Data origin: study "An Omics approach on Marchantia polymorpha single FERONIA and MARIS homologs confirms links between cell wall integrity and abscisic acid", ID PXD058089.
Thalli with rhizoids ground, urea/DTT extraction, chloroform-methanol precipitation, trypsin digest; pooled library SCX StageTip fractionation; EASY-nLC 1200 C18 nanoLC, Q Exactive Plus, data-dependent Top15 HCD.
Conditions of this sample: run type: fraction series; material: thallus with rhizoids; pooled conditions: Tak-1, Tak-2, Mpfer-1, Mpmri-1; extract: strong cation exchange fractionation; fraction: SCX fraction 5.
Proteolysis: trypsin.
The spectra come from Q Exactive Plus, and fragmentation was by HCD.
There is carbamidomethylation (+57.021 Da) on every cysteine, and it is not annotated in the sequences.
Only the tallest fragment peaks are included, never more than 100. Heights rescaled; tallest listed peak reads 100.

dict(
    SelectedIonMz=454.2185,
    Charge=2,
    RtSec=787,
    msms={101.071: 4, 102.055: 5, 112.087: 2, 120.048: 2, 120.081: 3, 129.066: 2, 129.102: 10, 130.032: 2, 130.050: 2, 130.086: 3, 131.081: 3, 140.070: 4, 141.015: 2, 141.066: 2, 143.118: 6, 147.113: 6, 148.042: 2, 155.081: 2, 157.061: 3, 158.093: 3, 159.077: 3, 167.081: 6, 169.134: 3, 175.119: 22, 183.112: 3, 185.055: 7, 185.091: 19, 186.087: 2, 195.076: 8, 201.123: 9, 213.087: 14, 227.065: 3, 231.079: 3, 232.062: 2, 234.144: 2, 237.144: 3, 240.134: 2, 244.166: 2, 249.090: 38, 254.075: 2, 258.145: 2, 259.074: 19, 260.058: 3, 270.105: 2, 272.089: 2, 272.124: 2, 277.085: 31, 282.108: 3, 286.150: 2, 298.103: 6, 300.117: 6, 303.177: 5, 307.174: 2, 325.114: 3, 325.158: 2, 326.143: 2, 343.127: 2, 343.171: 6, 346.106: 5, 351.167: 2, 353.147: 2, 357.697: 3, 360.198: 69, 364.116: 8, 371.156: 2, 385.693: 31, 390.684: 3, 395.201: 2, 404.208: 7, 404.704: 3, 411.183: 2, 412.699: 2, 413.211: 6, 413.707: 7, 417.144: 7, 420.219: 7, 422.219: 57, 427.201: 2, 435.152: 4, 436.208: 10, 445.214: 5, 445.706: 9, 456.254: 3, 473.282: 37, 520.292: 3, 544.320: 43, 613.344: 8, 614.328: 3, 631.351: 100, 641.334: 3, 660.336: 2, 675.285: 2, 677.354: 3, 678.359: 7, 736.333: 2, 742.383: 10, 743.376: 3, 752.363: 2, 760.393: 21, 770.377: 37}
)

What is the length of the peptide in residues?
8 amino acid residues.

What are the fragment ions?
  101.07 Q immonium
  102.06 E immonium
  112.09 R-NH3 immonium
  120.05 a1
  131.08 internal-SA-CO
  141.07 internal-SA-H2O
  158.09 y1-NH3
  159.08 internal-SA
  175.12 y1
  186.09 internal-GQ
  213.09 b2-CH4SO
  237.14 y4^2
  249.09 a2
  259.07 b2-H2O
  277.09 b2
  286.15 y2-NH3
  300.12 b3-CH4SO
  303.18 y2
  307.17 y6-H2O^2
  343.17 y3-NH3
  346.11 b3-H2O
  360.20 y3
  364.12 b3
  371.16 b4-CH4SO
  417.14 b4-H2O
  422.22 parent-CH4SO^2
  435.15 b4
  445.21 parent-H2O^2
  445.71 parent-NH3^2
  456.25 y4-NH3
  473.28 y4
  544.32 y5
  613.34 y6-H2O
  614.33 y6-NH3
  631.35 y6
  742.38 y7-H2O
  760.39 y7

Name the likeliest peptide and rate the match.
M(+15.99)ESALGQR, 0.99

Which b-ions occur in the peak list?
b2, b3 and b4.

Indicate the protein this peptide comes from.
Enhancer of mRNA-decapping protein 4 C-terminal domain-containing protein (AXG93_4421s1190, A0A176WFF4), residues 1197 to 1204 (other genes whose proteins hold it: 1).